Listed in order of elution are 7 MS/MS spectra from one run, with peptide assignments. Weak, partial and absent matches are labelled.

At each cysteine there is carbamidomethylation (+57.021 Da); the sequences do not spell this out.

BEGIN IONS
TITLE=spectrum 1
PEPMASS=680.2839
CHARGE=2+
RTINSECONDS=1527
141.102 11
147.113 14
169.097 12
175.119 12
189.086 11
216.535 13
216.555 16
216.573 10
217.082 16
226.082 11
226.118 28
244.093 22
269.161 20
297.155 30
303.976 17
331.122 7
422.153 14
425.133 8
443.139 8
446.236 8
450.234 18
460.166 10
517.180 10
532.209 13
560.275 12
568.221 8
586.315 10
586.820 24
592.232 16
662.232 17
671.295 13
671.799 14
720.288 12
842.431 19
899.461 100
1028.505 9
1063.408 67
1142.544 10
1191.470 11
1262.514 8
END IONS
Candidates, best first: no confident match

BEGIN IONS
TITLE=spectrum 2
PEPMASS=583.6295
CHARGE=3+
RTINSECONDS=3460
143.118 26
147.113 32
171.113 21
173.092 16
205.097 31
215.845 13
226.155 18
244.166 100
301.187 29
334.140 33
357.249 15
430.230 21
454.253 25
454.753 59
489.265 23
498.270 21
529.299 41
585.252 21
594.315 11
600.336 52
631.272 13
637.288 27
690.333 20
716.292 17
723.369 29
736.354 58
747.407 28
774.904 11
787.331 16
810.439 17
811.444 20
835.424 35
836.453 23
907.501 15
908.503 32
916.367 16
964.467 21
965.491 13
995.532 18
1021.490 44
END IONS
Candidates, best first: unknown

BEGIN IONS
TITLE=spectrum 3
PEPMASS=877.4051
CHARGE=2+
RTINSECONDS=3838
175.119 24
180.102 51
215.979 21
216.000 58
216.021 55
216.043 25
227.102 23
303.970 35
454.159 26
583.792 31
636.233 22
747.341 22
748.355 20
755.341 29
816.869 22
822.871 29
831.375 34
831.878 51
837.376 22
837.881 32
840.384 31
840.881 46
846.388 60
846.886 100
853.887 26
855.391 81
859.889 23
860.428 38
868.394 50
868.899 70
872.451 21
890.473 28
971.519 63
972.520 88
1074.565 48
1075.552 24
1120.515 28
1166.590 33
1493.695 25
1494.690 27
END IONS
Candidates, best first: no reliable match

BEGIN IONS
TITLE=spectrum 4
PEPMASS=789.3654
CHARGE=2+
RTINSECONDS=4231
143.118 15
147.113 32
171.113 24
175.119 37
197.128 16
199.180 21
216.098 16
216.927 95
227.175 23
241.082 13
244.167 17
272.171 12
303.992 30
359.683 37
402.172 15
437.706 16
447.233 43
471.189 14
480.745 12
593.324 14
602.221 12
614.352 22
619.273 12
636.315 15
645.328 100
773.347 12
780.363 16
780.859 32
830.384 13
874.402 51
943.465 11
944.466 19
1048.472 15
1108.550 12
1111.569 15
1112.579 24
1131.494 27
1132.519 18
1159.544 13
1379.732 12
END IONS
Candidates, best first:
1) [Acetyl]-MDLSELERDNTGR: 90%
Assignments: y11^2 = 645.328; y4 = 447.233; y6^2 = 359.683; y1 = 175.119; precursor-NH3^2 = 780.859; b9 = 1131.494; precursor-H2O^2 = 780.363; int(NT) = 216.098; b3 = 402.172; y11-H2O^2 = 636.315; b4-H2O = 471.189; y10-NH3 = 1159.544; y7-NH3 = 830.384; y8^2 = 480.745; y8-NH3 = 943.465

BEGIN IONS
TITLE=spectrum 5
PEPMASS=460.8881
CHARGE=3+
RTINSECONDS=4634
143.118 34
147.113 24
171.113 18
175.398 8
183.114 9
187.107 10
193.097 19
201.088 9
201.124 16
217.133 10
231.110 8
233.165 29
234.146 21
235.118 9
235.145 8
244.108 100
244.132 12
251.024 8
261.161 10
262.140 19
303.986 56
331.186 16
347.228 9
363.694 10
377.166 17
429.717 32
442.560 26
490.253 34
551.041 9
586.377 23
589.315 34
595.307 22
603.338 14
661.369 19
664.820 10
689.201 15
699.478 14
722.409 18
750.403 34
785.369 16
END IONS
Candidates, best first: no confident match

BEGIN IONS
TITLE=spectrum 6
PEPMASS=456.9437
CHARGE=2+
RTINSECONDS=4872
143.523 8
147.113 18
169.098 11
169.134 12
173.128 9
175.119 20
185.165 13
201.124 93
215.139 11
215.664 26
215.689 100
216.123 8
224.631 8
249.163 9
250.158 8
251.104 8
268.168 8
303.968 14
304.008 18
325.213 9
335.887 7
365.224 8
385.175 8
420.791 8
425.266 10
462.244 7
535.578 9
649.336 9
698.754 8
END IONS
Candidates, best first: unknown

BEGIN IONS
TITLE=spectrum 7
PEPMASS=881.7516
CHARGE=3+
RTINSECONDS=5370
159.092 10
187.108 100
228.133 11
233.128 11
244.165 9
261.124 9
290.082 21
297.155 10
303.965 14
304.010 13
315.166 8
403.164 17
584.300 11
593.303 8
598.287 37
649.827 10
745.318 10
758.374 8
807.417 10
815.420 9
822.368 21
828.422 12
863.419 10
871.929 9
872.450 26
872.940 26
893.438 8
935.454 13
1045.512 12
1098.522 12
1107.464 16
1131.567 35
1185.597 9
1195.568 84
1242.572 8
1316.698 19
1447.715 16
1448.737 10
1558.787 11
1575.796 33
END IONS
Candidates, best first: unidentified
Some peaks fit a peptide that may have been co-isolated: CELSSSVQTDINLPYLTM[Oxidation]DASGPK (3+), giving y2 = 244.165; b2 = 290.082; b3 = 403.164; y8 = 822.368; y9 = 935.454; b10 = 1107.464; y11 = 1195.568

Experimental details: Material from Bos taurus was analysed. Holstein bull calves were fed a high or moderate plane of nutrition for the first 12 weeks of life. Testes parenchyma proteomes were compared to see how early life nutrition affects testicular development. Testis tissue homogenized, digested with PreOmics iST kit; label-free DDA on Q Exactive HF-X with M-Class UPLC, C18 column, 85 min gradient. Recorded for this sample: material: testes parenchyma. The proteins were cleaved with trypsin. The technique used to fragment the peptides was HCD.